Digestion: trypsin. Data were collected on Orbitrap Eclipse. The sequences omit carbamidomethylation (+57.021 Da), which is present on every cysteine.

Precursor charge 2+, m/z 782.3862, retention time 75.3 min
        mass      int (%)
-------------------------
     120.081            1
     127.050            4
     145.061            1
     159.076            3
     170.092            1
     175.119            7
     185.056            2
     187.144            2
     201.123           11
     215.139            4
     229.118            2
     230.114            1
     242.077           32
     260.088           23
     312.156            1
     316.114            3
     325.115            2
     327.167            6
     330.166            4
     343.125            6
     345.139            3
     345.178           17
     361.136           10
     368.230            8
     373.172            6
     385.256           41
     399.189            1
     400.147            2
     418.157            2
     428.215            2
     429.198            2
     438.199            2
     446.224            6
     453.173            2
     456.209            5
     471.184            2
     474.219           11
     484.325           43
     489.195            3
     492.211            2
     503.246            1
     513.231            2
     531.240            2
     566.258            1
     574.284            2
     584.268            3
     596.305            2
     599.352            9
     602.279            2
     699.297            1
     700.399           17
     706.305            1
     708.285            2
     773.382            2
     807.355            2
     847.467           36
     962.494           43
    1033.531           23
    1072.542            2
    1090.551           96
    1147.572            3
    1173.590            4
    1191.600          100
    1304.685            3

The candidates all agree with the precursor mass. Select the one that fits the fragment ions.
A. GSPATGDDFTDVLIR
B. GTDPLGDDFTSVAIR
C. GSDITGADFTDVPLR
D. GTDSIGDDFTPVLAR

Option C: GSDITGADFTDVPLR.

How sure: high
Identified fragments: 120.081 F immonium; 127.050 b2-H2O; 145.061 b2; 159.076 internal TG; 175.119 y1; 187.144 internal IT-CO; 201.123 internal DI-CO; 215.139 internal IT; 229.118 internal DI; 230.114 internal TGA; 242.077 b3-H2O; 260.088 b3; 312.156 internal DVP; 330.166 internal DIT; 345.139 internal TGAD; 345.178 a4; 368.230 y3-NH3; 373.172 b4; 385.256 y3; 446.224 a5; 456.209 b5-H2O; 474.219 b5; 484.325 y4; 503.246 a6; 513.231 b6-H2O; 531.240 b6; 574.284 a7; 584.268 b7-H2O; 596.305 y11²⁺; 599.352 y5; 602.279 b7; 699.297 b8-H2O; 700.399 y6; 773.382 precursor-H2O²⁺; 847.467 y7; 962.494 y8; 1033.531 y9; 1072.542 y10-H2O; 1090.551 y10; 1173.590 y11-H2O; 1191.600 y11; 1304.685 y12